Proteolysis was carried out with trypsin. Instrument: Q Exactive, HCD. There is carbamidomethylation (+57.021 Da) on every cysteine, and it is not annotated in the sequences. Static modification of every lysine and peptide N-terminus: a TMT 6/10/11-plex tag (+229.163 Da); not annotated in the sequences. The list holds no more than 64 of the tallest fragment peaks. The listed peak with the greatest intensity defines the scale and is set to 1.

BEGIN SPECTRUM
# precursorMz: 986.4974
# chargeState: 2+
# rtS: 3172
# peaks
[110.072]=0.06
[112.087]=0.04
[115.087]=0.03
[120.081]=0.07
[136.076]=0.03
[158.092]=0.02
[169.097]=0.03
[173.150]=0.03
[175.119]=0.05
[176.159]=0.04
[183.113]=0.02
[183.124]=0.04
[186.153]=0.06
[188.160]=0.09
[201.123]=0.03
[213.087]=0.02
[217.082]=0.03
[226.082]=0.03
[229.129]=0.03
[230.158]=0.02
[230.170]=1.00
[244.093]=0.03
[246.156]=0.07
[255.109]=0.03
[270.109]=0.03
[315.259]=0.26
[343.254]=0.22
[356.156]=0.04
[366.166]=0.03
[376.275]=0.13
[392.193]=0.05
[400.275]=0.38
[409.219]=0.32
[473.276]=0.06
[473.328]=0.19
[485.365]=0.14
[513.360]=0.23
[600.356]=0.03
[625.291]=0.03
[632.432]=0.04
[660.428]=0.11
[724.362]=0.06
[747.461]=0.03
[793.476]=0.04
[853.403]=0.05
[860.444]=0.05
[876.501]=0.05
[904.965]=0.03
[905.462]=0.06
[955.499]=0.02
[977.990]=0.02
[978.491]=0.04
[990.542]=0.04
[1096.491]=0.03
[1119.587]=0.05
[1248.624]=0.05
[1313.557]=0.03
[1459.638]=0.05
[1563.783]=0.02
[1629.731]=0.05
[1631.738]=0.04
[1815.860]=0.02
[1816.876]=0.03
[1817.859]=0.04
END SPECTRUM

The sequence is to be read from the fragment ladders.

From precursor m/z 986.4974 and charge 2+, the neutral mass comes to 1970.980 Da.

y-ion series, C-terminus onward, starting at 19.018 (water plus a proton):
y ion 409.219: +390.201 = an unread stretch
y ion 625.291: +216.072 = a gap (could be D + T, or E + S, in either order)
y ion 724.362: +99.071 = V
y ion 853.403: +129.041 = E
y ion 1096.491: +243.088 = a gap (could be D + Q, or E + N, or G + W, in either order)
y ion 1459.638: +363.147 = an unread stretch
y ion 1629.731: +170.093 = a gap (could be A + V, or G + L/I, in either order)
From the last y ion up to MH+: 342.26 = L/I with the terminal +229.16

Reading from the N-terminal end, the b series starts at a proton (1.007):
b1 343.254: +342.247 = L/I with the terminal +229.16
b2 400.275: +57.021 = G
b3 513.360: +113.085 = L/I
b4 660.428: +147.068 = F
b5 747.461: +87.033 = S
b6 876.501: +129.040 = E
b7 990.542: +114.041 = N
b8 1119.587: +129.045 = E
b9 1248.624: +129.037 = E
b ion 1563.783: +315.159 = an unread stretch
MH+ less water exceeds the last b ion by 390.19, corresponding to an unread stretch

That gives LGLFSENEEV{216.072}{390.201}; these steps do not settle the rest. L = Leu or Ile.

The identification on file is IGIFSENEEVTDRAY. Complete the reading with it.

The gap of 216.072 is TD, calculated 216.075.
The gap of 390.201 is RAY, calculated 390.202.
Its calculated mass is 1970.979 Da, and the precursor gives 1970.980.

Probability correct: 0.99
Fragment assignments:
m/z 112.087: imm R-NH3
m/z 120.081: imm F
m/z 136.076: imm Y
m/z 183.113: VT-H2O internal
m/z 201.123: VT internal
m/z 217.082: SE internal
m/z 226.082: EN-H2O internal
m/z 230.170: tag ion
m/z 244.093: EN internal
m/z 315.259: a1
m/z 343.254: b1
m/z 392.193: y3-NH3
m/z 400.275: b2
m/z 409.219: y3
m/z 485.365: a3
m/z 513.360: b3
m/z 625.291: y5
m/z 632.432: a4
m/z 660.428: b4
m/z 724.362: y6
m/z 747.461: b5
m/z 853.403: y7
m/z 860.444: b13++
m/z 876.501: b6
m/z 977.990: prec-NH3++
m/z 978.491: prec-NH3++ isotope
m/z 990.542: b7
m/z 1096.491: y9
m/z 1119.587: b8
m/z 1248.624: b9
m/z 1459.638: y12
m/z 1563.783: b12
m/z 1629.731: y14